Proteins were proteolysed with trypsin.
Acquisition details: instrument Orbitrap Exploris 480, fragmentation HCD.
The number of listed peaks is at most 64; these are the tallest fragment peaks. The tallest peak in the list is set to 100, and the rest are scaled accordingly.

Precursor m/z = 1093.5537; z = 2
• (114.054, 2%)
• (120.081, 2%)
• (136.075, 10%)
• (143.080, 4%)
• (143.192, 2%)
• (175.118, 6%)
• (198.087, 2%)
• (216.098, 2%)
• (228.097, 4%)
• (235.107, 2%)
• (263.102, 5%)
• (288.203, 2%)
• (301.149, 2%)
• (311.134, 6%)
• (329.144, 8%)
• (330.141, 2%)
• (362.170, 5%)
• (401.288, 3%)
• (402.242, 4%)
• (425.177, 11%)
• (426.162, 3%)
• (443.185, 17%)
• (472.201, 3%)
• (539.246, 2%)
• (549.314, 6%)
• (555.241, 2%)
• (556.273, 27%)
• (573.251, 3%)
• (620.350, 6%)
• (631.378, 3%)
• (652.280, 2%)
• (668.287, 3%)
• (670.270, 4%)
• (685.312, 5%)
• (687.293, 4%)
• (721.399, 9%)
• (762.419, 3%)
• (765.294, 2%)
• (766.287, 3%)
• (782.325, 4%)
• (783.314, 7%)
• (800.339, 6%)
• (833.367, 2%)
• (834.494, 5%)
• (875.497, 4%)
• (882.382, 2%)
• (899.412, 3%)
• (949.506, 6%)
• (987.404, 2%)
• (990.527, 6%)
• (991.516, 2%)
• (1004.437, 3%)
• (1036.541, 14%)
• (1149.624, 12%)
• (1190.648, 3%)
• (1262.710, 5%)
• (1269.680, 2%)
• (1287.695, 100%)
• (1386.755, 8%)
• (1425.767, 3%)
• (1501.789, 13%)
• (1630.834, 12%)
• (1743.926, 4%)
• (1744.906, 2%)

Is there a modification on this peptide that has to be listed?
Yes, the peptide has acetylation on the N-terminus.

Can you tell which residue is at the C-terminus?
Arginine [R].

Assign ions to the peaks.
175.12 (y1), 288.20 (y2), 401.29 (y3), 631.38 (y5), 762.42 (y6), 875.50 (y7), 990.53 (y8), 1190.65 (y10), 1287.70 (y11), 1386.76 (y12), 1501.79 (y13), 1630.83 (y14), 1743.93 (y15), 114.05 (b1), 228.10 (b2), 329.14 (b3), 443.19 (b4), 556.27 (b5), 685.31 (b6), 800.34 (b7), 899.41 (b8), 1269.68 (y11-H2O), 311.13 (b3-H2O), 425.18 (b4-H2O), 426.16 (b4-NH3), 539.25 (b5-NH3), 668.29 (b6-NH3), 782.33 (b7-H2O), 783.31 (b7-NH3), 882.38 (b8-NH3), 301.15 (a3), 198.09 (NT-H2O internal), 216.10 (NT internal), 330.14 (NTN internal), 472.20 (NLED internal)

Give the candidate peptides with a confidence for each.
[Acetyl]-ANTNLEDVPSLDLMTELLR
ID confidence: secure

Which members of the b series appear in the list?
b1, b2, b3, b4, b5, b6, b7 and b8.